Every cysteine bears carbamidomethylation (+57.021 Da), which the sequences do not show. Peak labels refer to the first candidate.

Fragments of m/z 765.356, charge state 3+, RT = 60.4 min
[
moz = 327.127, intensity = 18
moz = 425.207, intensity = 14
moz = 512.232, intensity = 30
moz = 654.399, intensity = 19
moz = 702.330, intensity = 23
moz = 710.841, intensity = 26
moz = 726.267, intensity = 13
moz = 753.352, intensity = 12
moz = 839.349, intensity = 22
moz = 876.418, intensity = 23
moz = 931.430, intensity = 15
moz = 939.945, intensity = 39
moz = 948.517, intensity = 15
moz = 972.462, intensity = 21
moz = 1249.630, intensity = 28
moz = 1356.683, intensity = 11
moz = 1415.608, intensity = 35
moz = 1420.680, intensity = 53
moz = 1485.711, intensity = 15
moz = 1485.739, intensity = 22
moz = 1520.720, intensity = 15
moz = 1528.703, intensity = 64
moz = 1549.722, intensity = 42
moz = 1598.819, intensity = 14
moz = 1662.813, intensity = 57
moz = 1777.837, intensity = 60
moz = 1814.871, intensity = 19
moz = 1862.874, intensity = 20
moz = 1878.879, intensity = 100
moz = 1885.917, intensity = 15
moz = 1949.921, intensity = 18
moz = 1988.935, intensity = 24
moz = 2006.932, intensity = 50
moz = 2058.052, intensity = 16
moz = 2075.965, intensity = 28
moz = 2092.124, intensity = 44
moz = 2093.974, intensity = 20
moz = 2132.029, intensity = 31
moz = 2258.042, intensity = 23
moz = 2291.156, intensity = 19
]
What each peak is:
425.207  y3 +YDK
512.232  y4 +S
876.418  y7 +NHL
1249.630  y10 +LM[Oxidation]L
1420.680  y12 +GN
710.841  y12^2+
1549.722  y13 +E
1662.813  y14 +L
1777.837  y15 +D
1878.879  y16 +T
939.945  y16^2+
1949.921  y17 +A
2006.932  y18 +G
2093.974  y19 +S
972.462  y8-NH3
1356.683  y12-CH4SO
702.330  y12-NH3^2+
1598.819  y14-CH4SO
931.430  y16-NH3^2+
1885.917  y17-CH4SO
1988.935  y18-H2O
2075.965  y19-H2O
327.127  b4-H2O
Peptide call: EASGATDLEGNLM[Oxidation]LNHLSYDK
Reliability: confident, 99%
Competing matches: none close
Formula: C96H152N26O37S
Intensity explained: 64%
Bond coverage: 12 of 20
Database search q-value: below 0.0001
Precursor neutral mass: 2293.046 Da
Residues the ladder does not order: E1-A2, G10-N11, L12-L14, N15-L17, Y19-K21

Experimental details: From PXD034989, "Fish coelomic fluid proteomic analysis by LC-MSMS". Proteins were cut into peptides with trypsin. MS instrument: timsTOF Pro.